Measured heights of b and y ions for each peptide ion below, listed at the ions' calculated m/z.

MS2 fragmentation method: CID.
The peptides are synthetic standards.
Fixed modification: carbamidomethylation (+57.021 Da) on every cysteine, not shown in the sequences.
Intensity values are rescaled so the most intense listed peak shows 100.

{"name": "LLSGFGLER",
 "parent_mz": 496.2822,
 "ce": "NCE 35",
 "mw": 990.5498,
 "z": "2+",
 "MZ": [227.175, 304.162, 314.207, 383.198, 417.246, 439.740, 474.267, 518.297, 621.336, 678.357, 765.389, 817.445, 878.473],
 "ab": [22.00, 2.00, 4.00, 4.00, 2.00, 2.00, 11.00, 4.00, 5.00, 9.00, 100.00, 1.00, 2.00],
 "assignment": ["b2", "y2", "b3", "y7^2", "y3", "y8^2", "y4", "b5", "y5", "y6", "y7", "b8", "y8"]}

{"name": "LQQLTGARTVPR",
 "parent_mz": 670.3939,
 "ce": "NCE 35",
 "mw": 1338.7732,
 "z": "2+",
 "MZ": [242.150, 272.172, 370.208, 371.240, 378.727, 429.251, 434.754, 472.288, 483.293, 485.793, 534.812, 549.823, 583.338, 584.340, 613.852, 628.389, 699.426, 712.399, 756.448, 857.495, 868.500, 969.548, 970.579, 1068.616, 1098.638, 1165.669],
 "ab": [22.22, 50.78, 28.56, 15.87, 3.17, 7.93, 3.17, 42.85, 9.52, 22.22, 9.52, 57.13, 15.87, 7.93, 33.33, 17.46, 6.35, 7.93, 14.28, 23.80, 28.56, 20.63, 22.22, 100.00, 9.52, 26.98],
 "assignment": ["b2", "y2", "b3", "y3", "y7^2", "y8^2", "b8^2", "y4", "b4", "y9^2", "b10^2", "y10^2", "b11^2", "b5", "y11^2", "y5", "y6", "b7", "y7", "y8", "b8", "b9", "y9", "b10", "y10", "b11"]}

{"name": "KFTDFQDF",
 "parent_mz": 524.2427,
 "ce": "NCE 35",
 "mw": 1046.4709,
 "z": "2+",
 "MZ": [166.086, 276.171, 281.113, 377.218, 384.190, 409.172, 441.703, 492.245, 556.240, 639.314, 671.267, 767.372, 772.315, 882.399, 919.383],
 "ab": [27.00, 14.00, 64.01, 21.00, 6.00, 18.99, 24.00, 37.99, 13.00, 30.00, 10.00, 100.00, 9.00, 87.99, 5.00],
 "assignment": ["y1", "b2", "y2", "b3", "b6^2", "y3", "b7^2", "b4", "y4", "b5", "y5", "b6", "y6", "b7", "y7"]}

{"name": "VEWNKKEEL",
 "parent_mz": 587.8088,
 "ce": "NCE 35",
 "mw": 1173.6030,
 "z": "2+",
 "MZ": [229.118, 261.145, 390.187, 415.198, 457.740, 473.753, 518.282, 522.261, 529.241, 538.275, 646.377, 657.336, 760.420, 785.430, 914.473, 946.499, 1075.542],
 "ab": [13.00, 1.00, 3.00, 3.00, 6.00, 100.00, 11.00, 23.00, 28.00, 24.00, 10.00, 2.00, 16.00, 7.00, 8.00, 30.00, 1.00],
 "assignment": ["b2", "y2", "y3", "b3", "b7^2", "y7^2", "y4", "b8^2", "b4", "y8^2", "y5", "b5", "y6", "b6", "b7", "y7", "y8"]}

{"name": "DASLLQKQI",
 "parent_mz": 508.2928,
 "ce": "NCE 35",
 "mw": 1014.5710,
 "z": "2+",
 "MZ": [187.071, 260.160, 274.103, 371.745, 378.716, 387.187, 388.255, 415.261, 442.745, 450.779, 500.271, 516.314, 628.330, 629.398, 742.482, 756.425, 829.514, 884.484],
 "ab": [6.90, 6.90, 5.17, 5.17, 10.35, 39.65, 17.24, 10.35, 100.00, 15.52, 34.47, 10.35, 13.79, 24.13, 5.17, 22.41, 6.90, 51.71],
 "assignment": ["b2", "y2", "b3", "y6^2", "b7^2", "b4", "y3", "y7^2", "b8^2", "y8^2", "b5", "y4", "b6", "y5", "y6", "b7", "y7", "b8"]}

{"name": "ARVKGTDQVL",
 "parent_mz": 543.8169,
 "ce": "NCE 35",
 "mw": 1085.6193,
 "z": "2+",
 "MZ": [228.146, 231.170, 327.214, 359.229, 364.706, 428.735, 430.248, 455.309, 478.270, 508.298, 512.330, 613.378, 632.325, 728.405, 760.420, 856.464, 859.488, 955.532],
 "ab": [9.28, 4.12, 10.31, 6.19, 21.66, 12.37, 2.06, 44.34, 100.00, 3.09, 10.31, 7.21, 2.06, 41.24, 2.06, 10.31, 3.09, 1.03],
 "assignment": ["b2", "y2", "b3", "y3", "b7^2", "b8^2", "y8^2", "b4", "b9^2", "y9^2", "b5", "b6", "y6", "b7", "y7", "b8", "y8", "b9"]}

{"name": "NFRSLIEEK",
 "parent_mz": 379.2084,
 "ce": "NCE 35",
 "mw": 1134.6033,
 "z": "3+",
 "MZ": [147.113, 203.103, 209.614, 253.130, 259.645, 262.119, 276.155, 309.672, 316.187, 366.214, 405.198, 418.220, 430.735, 437.753, 495.256, 505.252, 511.287, 518.282, 618.336, 631.366, 718.398, 731.420],
 "ab": [2.00, 2.00, 1.00, 2.00, 36.01, 10.00, 14.00, 26.00, 2.00, 11.00, 64.99, 2.00, 10.00, 98.00, 3.00, 3.00, 39.99, 100.00, 17.00, 2.00, 2.00, 2.00],
 "assignment": ["y1", "y3^2", "b3^2", "b4^2", "y4^2", "b2", "y2", "b5^2", "y5^2", "b6^2", "y3", "b3", "b7^2", "y7^2", "b8^2", "b4", "y8^2", "y4", "b5", "y5", "y6", "b6"]}